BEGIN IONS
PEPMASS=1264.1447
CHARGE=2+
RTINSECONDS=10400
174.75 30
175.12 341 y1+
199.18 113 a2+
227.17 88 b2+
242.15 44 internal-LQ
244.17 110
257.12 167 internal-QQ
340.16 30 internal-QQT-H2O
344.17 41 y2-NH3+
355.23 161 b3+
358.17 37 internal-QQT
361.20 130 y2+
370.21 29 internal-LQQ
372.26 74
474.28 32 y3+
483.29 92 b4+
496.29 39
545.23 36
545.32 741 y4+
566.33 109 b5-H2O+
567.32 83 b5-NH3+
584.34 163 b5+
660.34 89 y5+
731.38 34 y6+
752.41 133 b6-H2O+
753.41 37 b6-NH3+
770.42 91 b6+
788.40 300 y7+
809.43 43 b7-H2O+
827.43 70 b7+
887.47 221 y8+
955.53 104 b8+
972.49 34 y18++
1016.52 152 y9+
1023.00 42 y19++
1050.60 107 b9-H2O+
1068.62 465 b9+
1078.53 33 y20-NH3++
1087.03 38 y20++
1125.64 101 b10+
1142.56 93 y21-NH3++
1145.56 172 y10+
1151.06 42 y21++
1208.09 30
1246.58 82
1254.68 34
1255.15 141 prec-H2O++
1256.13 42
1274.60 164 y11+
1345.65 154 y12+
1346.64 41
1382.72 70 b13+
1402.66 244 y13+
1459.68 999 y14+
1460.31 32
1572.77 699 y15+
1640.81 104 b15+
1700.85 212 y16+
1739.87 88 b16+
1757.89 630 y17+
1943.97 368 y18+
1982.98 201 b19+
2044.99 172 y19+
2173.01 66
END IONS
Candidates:
  LLQQTWGKLGGAEEEVGADALWR - 99%
Molecular formula: C113H175N31O35 | Backbone bonds with an ion: 21 of 22 | Source protein: Hemoglobin alpha, subunit D (HBAD, A0A674HCY7) | Organism: Taeniopygia guttata | Neutral mass: 2526.275 Da | Residues whose order the peaks leave open: none

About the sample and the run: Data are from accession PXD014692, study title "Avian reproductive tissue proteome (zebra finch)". Sample from Taeniopygia guttata. Conditions of this sample: run type: fraction series; extract: RIPA buffer protein extract, SDS-PAGE in-gel tryptic digest. The digestion used trypsin. Instrument: Q Exactive; fragmentation: HCD.